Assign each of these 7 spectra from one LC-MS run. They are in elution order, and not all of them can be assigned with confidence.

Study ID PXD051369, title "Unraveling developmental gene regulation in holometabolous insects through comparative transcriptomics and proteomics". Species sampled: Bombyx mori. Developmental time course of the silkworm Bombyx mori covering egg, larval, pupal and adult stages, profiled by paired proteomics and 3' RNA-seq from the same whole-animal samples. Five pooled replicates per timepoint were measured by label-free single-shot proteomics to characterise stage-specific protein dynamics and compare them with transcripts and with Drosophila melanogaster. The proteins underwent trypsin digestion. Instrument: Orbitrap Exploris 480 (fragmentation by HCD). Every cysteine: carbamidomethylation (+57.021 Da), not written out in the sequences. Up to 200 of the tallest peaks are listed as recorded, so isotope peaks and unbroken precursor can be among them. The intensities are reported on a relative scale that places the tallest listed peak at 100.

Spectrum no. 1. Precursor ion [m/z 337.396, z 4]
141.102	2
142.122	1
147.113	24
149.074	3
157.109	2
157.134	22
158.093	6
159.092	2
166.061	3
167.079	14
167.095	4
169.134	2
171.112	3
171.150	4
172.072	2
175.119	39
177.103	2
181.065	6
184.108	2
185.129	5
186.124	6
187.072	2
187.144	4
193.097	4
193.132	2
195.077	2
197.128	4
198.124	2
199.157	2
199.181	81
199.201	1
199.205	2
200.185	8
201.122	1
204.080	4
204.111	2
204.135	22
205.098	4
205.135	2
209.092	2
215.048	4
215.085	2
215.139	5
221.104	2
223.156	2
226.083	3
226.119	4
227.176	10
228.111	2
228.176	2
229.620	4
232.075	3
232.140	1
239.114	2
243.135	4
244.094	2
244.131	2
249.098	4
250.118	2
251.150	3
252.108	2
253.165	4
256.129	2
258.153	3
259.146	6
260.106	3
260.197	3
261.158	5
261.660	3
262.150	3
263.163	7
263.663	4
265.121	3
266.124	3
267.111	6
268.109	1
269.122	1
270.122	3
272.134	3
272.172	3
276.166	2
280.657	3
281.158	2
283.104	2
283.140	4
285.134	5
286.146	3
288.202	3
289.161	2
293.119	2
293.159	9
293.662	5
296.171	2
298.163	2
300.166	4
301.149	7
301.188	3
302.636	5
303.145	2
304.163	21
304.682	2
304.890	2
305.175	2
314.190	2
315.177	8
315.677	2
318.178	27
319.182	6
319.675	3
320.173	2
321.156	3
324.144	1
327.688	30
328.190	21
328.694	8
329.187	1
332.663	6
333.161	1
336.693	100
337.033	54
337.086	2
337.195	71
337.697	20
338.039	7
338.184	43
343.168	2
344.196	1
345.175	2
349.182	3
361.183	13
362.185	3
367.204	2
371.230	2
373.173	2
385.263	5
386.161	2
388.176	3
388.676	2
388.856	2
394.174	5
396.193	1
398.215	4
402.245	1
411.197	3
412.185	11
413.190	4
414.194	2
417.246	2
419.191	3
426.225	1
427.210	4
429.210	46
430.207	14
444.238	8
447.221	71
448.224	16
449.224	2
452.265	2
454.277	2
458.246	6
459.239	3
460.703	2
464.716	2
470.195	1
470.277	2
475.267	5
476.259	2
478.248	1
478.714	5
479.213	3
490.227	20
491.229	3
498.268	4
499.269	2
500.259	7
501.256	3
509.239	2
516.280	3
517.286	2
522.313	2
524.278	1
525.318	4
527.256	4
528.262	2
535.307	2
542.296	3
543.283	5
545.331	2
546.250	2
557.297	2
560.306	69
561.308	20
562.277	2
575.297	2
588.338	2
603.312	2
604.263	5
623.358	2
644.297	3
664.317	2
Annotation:
147.113 y1
261.158 y2
398.215 y3
527.256 y4
664.317 y5
332.663 y5^2
265.121 y6^3
478.714 y7^2
260.106 b2
244.131 y2-NH3
509.239 y4-H2O
324.144 y5-NH3^2
388.176 y6-H2O^2
470.195 y7-NH3^2
333.161 y5^2 iso1
388.676 y6-H2O^2 iso1
479.213 y7^2 iso1
528.262 y4 iso1
Suggested sequence: MQMYEHEHNK (prob. 90%)

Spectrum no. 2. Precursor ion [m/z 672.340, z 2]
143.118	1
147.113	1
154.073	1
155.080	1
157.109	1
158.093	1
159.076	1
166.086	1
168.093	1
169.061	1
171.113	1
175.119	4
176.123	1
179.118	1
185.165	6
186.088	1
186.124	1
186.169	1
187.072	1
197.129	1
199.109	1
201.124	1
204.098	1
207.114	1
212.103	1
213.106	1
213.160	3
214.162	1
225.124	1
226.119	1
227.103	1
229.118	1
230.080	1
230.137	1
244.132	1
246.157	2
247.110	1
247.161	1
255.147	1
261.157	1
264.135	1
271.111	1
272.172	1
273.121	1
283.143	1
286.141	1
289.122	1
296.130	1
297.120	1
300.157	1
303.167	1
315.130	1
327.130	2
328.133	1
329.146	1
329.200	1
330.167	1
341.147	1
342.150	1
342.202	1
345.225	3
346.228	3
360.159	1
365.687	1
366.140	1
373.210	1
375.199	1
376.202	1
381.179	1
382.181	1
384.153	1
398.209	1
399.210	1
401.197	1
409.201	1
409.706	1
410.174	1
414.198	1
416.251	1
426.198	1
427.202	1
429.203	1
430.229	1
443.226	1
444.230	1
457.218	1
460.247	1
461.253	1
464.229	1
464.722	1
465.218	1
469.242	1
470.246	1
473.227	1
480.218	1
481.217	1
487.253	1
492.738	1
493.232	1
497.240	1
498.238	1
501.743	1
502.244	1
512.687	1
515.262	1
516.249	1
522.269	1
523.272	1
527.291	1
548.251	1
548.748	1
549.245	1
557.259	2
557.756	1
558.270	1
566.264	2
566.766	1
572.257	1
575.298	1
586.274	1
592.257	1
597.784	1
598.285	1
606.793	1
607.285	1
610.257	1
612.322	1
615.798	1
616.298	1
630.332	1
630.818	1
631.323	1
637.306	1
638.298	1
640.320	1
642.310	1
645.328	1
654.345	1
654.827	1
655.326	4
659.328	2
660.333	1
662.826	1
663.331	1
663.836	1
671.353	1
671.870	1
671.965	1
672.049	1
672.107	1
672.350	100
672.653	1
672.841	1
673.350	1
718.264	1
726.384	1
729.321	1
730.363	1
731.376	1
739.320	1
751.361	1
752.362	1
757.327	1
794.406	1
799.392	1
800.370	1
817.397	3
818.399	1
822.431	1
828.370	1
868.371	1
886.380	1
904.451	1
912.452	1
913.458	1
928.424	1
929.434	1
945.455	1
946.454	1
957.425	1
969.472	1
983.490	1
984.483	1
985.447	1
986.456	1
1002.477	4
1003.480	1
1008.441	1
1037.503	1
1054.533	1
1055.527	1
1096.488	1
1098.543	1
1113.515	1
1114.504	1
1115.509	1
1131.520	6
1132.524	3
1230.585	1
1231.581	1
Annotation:
175.119 y1
246.157 y2
375.199 y3
522.269 y4
659.328 y5
730.363 y6
365.687 y6^2
817.397 y7
409.201 y7^2
945.455 y8
473.227 y8^2
1002.477 y9
501.743 y9^2
1131.520 y10
566.264 y10^2
1230.585 y11
615.798 y11^2
213.160 b2
342.202 b3
969.472 b9
157.109 y1-H2O
158.093 y1-NH3
799.392 y7-H2O
800.370 y7-NH3
928.424 y8-NH3
464.229 y8-H2O^2
464.722 y8-NH3^2
985.447 y9-NH3
492.738 y9-H2O^2
493.232 y9-NH3^2
1113.515 y10-H2O
557.259 y10-H2O^2
606.793 y11-H2O^2
607.285 y11-NH3^2
185.165 a2
663.331 precursor-H2O^2
159.076 int(SA)
169.061 int(EG-H2O)
186.088 int(GQ)
187.072 int(EG)
201.124 int(VE-CO)
229.118 int(VE)
273.121 int(GQS)
286.141 int(VEG)
297.120 int(EGQ-H2O)
315.130 int(EGQ)
414.198 int(VEGQ)
176.123 y1 iso1
186.169 a2 iso1
214.162 b2 iso1
247.161 y2 iso1
376.202 y3 iso1
409.706 y7^2 iso1
502.244 y9^2 iso1
523.272 y4 iso1
557.756 y10-H2O^2 iso1
566.766 y10^2 iso1
616.298 y11^2 iso1
660.333 y5 iso1
663.836 precursor-H2O^2 iso1
818.399 y7 iso1
929.434 y8-NH3 iso1
946.454 y8 iso1
986.456 y9-NH3 iso1
1003.480 y9 iso1
1132.524 y10 iso1
1231.581 y11 iso1
Suggested sequence: IVEGQSAHFEAR (prob. 50%); LVEGQSAHFEAR (prob. 50%)
Mass alone cannot separate the I and L versions.

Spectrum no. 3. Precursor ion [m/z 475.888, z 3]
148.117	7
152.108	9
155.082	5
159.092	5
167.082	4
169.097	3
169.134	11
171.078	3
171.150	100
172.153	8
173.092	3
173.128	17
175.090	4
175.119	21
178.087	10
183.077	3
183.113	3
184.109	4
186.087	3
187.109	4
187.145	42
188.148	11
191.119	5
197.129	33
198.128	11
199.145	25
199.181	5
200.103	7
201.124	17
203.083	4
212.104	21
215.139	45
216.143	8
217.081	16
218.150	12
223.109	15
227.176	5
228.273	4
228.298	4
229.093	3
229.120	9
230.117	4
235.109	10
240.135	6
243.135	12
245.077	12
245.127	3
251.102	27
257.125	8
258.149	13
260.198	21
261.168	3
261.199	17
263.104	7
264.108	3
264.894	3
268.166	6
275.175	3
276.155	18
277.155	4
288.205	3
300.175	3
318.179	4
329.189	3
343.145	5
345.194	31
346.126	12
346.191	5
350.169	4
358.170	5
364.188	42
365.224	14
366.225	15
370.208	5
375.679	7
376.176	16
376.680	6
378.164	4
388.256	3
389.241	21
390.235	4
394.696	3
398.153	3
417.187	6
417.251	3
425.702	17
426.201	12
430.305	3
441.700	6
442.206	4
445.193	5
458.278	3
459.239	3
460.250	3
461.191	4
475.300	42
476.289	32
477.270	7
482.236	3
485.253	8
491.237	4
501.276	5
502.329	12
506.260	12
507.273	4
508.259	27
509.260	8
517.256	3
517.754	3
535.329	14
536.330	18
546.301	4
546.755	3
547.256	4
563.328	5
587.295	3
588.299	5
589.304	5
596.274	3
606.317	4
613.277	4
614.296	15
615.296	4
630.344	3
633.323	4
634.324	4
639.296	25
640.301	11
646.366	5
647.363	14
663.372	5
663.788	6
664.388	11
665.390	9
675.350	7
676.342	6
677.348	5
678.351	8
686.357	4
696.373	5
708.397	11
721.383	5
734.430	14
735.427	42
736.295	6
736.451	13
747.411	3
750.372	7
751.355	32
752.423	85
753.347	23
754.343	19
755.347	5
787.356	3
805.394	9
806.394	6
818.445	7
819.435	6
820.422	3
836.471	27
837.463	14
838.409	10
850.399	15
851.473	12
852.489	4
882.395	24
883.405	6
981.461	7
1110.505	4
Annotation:
175.119 y1
485.253 y3
614.296 y4
751.355 y5
376.176 y5^2
882.395 y6
441.700 y6^2
981.461 y7
491.237 y7^2
1110.505 y8
613.277 y9^2
663.788 y10^2
201.124 b2
445.193 b4
482.236 y7-H2O^2
546.755 y8-H2O^2
183.113 b2-H2O
173.128 a2
376.680 y5^2 iso1
442.206 y6^2 iso1
615.296 y4 iso1
883.405 y6 iso1
Suggested sequence: VTDEVMHEYFR (prob. 90%)

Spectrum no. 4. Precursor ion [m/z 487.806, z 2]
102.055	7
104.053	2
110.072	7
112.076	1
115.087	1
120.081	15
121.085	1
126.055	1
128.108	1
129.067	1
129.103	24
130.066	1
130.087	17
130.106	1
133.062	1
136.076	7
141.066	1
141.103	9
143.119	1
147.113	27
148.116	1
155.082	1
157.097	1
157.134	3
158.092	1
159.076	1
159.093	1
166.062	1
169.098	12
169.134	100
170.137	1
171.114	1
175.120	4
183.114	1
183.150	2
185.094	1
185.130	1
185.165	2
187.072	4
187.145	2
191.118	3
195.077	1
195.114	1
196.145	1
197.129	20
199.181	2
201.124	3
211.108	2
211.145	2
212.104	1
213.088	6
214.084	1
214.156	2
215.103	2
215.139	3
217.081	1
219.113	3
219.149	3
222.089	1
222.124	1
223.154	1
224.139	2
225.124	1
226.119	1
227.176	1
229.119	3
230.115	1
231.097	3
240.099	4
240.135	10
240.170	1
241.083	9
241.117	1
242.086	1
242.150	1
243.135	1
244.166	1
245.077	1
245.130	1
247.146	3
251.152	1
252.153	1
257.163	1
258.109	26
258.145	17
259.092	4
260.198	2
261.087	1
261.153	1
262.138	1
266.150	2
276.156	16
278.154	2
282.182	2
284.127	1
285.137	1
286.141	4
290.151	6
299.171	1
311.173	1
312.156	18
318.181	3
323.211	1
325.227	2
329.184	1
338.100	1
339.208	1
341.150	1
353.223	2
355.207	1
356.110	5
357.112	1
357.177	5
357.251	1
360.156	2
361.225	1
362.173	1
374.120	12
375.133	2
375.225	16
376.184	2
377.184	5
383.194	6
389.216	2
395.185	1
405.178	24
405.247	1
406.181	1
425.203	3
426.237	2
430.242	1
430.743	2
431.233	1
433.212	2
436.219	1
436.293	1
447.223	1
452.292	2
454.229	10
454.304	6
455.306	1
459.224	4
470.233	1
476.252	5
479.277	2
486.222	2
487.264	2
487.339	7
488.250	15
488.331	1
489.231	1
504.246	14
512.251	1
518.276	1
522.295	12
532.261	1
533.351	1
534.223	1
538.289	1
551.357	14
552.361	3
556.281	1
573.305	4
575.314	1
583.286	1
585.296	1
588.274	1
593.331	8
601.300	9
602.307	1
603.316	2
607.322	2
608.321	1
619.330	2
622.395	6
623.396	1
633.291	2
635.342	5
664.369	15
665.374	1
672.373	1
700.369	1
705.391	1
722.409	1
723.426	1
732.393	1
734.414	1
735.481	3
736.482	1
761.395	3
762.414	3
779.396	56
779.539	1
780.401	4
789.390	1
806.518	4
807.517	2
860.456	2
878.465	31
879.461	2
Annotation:
147.113 y1
260.198 y2
357.251 y3
454.304 y4
551.357 y5
622.395 y6
735.481 y7
806.518 y8
452.292 y9^2
169.098 b2
240.135 b3
353.223 b4
129.103 y1-H2O
130.087 y1-NH3
436.293 y4-H2O
222.124 b3-H2O
141.103 a2
325.227 a4
130.106 y1-H2O iso1
148.116 y1 iso1
455.306 y4 iso1
552.361 y5 iso1
623.396 y6 iso1
736.482 y7 iso1
807.517 y8 iso1
Suggested sequence: APAIAPPPIK (prob. 90%)
Apparently also in the isolation window: QLVPIYDK (2+), giving b2 242.150, y3 425.203, y4 538.289, y5 635.342, y6 734.414

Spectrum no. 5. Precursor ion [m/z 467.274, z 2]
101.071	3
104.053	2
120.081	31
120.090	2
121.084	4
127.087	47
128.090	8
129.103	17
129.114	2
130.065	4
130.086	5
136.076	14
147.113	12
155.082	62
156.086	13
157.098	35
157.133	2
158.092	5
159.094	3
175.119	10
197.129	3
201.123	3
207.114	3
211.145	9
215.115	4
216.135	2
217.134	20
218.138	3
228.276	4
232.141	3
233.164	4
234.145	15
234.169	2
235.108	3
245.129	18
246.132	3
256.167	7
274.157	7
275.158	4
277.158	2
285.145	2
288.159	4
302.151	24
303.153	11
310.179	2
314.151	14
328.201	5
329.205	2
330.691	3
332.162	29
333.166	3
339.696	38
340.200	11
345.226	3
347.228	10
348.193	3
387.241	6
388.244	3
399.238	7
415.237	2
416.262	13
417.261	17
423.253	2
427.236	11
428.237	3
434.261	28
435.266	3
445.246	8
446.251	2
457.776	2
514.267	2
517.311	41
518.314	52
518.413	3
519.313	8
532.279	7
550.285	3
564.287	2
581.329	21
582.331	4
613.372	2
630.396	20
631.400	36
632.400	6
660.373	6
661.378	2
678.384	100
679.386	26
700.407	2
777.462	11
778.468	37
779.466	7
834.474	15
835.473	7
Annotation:
147.113 y1
234.145 y2
347.228 y3
434.261 y4
581.329 y5
678.384 y6
339.696 y6^2
777.462 y7
834.474 y8
157.098 b2
256.167 b3
700.407 b7
130.086 y1-NH3
216.135 y2-H2O
660.373 y6-H2O
330.691 y6-H2O^2
129.103 a2
288.159 int(SIS)
314.151 int(PFS-H2O)
332.162 int(PFS)
348.193 int(FSI)
445.246 int(PFSI)
532.279 int(PFSIS)
120.081 immonium F
121.084 immonium F iso1
333.166 int(PFS) iso1
340.200 y6^2 iso1
435.266 y4 iso1
446.251 int(PFSI) iso1
582.331 y5 iso1
661.378 y6-H2O iso1
679.386 y6 iso1
835.473 y8 iso1
Suggested sequence: VGVPFSISK (prob. 99%)
Apparently also in the isolation window: GPFITALGR (2+), giving b2 155.082, y1 175.119, y2 232.141, b3 302.151, y3 345.226, b4 415.237, y4 416.262, y5 517.311, y6 630.396

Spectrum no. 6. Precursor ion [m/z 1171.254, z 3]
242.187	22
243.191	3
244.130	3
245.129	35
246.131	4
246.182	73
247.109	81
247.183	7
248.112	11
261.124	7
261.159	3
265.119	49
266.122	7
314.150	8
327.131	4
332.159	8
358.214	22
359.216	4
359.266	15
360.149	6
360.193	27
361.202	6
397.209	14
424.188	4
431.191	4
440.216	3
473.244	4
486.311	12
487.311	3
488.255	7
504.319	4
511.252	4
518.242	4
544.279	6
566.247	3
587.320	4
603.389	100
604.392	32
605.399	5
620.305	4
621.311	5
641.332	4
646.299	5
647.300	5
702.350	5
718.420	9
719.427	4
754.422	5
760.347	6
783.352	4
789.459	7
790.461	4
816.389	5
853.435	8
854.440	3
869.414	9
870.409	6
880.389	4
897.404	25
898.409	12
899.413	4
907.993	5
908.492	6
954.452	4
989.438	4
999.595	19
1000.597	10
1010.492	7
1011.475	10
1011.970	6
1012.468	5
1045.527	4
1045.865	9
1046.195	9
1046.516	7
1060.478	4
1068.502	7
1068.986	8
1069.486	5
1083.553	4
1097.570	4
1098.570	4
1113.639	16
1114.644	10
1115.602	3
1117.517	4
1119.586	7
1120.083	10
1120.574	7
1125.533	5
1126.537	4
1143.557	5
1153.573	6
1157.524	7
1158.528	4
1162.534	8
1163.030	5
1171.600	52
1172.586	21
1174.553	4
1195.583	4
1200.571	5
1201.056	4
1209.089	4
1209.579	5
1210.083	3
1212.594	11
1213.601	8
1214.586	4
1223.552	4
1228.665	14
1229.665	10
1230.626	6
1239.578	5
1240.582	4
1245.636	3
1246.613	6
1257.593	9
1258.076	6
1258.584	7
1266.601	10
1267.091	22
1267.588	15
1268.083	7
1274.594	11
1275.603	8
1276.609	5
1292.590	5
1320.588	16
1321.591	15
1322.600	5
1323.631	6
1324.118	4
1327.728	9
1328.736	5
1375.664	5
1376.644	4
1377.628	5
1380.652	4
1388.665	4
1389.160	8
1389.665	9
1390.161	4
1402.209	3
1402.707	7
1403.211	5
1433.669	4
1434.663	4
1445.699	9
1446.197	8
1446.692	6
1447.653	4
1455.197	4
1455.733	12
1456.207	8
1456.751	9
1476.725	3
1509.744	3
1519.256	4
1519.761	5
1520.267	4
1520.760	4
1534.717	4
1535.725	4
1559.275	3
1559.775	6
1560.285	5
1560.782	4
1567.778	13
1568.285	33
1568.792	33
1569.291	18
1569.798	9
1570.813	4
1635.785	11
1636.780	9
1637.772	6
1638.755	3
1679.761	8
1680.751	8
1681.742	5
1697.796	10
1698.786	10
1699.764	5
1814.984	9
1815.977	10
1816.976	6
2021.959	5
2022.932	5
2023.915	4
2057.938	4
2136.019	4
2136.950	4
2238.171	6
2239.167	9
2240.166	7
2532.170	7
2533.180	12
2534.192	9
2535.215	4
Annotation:
246.182 y2
359.266 y3
603.389 y5
718.420 y6
789.459 y7
999.595 y9
1113.639 y10
1228.665 y11
1327.728 y12
1814.984 y16
907.993 y16^2
2238.171 y19
1119.586 y19^2
1402.209 y23^2
1519.256 y25^2
1567.778 y26^2
1045.527 y26^3
265.119 b2
1274.594 b10
1534.717 b12
1697.796 b13
1455.197 b24^2
1559.275 y26-NH3^2
247.109 b2-H2O
360.193 b3-H2O
544.279 b5-H2O
1257.593 b10-NH3
1679.761 b13-H2O
1680.751 b13-NH3
1388.665 b23-H2O^2
1246.613 a10
242.187 int(IK)
244.130 int(DK)
245.129 int(PF)
261.124 int(PY)
327.131 int(DNP)
358.214 int(PFI)
397.209 int(PIAD)
424.188 int(PYY)
440.216 int(DNPI)
473.244 int(DPFI)
486.311 int(PFIK)
488.255 int(PFDK)
518.242 int(PSFW)
566.247 int(WQNH)
587.320 int(PFDKV)
641.332 int(PIADPF)
646.299 int(PSFWQ)
702.350 int(PFDKVD)
760.347 int(PSFWQN)
243.191 int(IK) iso1
246.131 int(PF) iso1
247.183 y2 iso1
248.112 b2-H2O iso1
266.122 b2 iso1
359.216 int(PFI) iso1
487.311 int(PFIK) iso1
604.392 y5 iso1
605.399 y5 iso2
647.300 int(PSFWQ) iso1
719.427 y6 iso1
790.461 y7 iso1
908.492 y16^2 iso1
1000.597 y9 iso1
1045.865 y26^3 iso1
1046.195 y26^3 iso2
1114.644 y10 iso1
1120.083 y19^2 iso1
1229.665 y11 iso1
1275.603 b10 iso1
1276.609 b10 iso2
1328.736 y12 iso1
1389.160 b23-H2O^2 iso1
1389.665 b23-H2O^2 iso2
1390.161 b23-H2O^2 iso3
1402.707 y23^2 iso1
1403.211 y23^2 iso2
1519.761 y25^2 iso1
1520.267 y25^2 iso2
1520.760 y25^2 iso3
1535.725 b12 iso1
1559.775 y26-NH3^2 iso1
1560.285 y26-NH3^2 iso2
1560.782 y26-NH3^2 iso3
1568.285 y26^2 iso1
1568.792 y26^2 iso2
1569.291 y26^2 iso3
1681.742 b13-NH3 iso1
1698.786 b13 iso1
1815.977 y16 iso1
1816.976 y16 iso2
2239.167 y19 iso1
2240.166 y19 iso2
Suggested sequence: YTLPSFWQNHPYYPFDKVDNPIADPFIKV (prob. 99%)

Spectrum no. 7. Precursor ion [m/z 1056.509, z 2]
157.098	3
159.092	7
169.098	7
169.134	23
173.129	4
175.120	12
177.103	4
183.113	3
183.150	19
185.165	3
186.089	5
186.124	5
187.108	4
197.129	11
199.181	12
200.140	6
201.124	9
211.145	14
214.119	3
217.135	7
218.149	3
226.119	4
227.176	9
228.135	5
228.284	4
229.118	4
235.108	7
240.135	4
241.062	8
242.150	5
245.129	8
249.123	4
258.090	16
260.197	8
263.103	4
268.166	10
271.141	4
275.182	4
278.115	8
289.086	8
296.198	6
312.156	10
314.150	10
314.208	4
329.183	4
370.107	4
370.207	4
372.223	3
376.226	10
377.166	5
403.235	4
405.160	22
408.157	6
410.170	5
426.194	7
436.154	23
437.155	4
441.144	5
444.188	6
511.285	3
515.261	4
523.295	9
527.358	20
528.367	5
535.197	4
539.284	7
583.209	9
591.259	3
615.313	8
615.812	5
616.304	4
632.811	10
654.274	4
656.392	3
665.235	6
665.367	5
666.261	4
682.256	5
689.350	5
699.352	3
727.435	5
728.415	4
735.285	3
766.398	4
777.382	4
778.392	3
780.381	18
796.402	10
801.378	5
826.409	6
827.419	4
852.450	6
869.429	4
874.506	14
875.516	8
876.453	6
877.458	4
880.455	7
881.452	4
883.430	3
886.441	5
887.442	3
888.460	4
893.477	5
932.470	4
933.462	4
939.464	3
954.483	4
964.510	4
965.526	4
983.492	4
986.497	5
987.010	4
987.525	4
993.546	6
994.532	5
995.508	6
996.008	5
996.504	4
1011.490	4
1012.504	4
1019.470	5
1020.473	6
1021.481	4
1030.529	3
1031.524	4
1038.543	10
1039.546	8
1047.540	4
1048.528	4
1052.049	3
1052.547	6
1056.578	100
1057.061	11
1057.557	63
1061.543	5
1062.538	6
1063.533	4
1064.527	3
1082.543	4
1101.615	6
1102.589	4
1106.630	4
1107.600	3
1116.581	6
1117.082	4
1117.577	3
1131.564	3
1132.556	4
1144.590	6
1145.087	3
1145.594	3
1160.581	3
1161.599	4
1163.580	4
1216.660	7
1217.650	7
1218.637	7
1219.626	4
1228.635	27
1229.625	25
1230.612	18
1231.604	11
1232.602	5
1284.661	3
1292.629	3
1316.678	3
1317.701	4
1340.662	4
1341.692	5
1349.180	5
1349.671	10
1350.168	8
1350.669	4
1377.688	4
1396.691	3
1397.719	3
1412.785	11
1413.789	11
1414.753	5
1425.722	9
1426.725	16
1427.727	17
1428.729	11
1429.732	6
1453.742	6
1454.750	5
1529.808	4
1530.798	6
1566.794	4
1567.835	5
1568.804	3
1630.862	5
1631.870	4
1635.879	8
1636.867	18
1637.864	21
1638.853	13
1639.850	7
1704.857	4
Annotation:
218.149 y2
403.235 y4
665.367 y6
780.381 y7
893.477 y8
1030.529 y9
1131.564 y10
1228.635 y11
1341.692 y12
1529.808 y14
289.086 b2
436.154 b3
200.140 y2-H2O
201.124 y2-NH3
329.183 y3-NH3
876.453 y8-NH3
666.261 b5-H2O
408.157 a3
437.155 b3 iso1
877.458 y8-NH3 iso1
1031.524 y9 iso1
Suggested sequence: (+42.01)-MDFFTSIPTHIDYVGQAK (prob. 90%)